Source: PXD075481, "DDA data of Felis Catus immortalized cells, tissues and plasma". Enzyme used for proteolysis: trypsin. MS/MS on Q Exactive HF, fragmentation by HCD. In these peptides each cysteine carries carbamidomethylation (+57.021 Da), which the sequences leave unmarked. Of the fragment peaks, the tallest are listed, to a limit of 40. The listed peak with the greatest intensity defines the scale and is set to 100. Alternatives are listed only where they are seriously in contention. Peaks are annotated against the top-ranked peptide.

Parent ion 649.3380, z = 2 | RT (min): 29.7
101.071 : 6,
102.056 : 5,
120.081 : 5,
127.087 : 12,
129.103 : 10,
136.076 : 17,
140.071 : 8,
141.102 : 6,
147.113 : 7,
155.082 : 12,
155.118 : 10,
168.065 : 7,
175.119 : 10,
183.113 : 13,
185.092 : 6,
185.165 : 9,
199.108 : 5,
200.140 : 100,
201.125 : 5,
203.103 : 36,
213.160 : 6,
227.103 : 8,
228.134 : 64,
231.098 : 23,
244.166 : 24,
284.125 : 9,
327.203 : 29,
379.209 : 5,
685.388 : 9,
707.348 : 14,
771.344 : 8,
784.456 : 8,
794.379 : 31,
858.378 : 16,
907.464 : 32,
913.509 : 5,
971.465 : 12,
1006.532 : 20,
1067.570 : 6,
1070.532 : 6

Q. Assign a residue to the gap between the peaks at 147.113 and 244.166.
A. The two peaks differ by 97.053; this matches proline (P), residue mass 97.053.

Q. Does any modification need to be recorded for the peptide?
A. No, none.

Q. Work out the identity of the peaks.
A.
- 203.10: a2
- 244.17: y2
- 231.10: b2
- 129.10: y1-H2O
- 685.39: y6
- 784.46: y7
- 147.11: y1
- 1067.57: y10
- 102.06: imm(E)

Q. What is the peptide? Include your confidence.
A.
- TEGPEVDVNLPK (very high)

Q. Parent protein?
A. AHNAK nucleoprotein (AHNAK, A0ABI8ARF9), residues 2314 to 2325.

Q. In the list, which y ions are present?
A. y1, y2, y6, y7 and y10.

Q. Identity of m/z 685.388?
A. The signal at m/z 685.388 is annotated y6: the last 6 residues (DVNLPK), charge 1+.

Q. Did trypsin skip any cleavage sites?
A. Zero missed sites.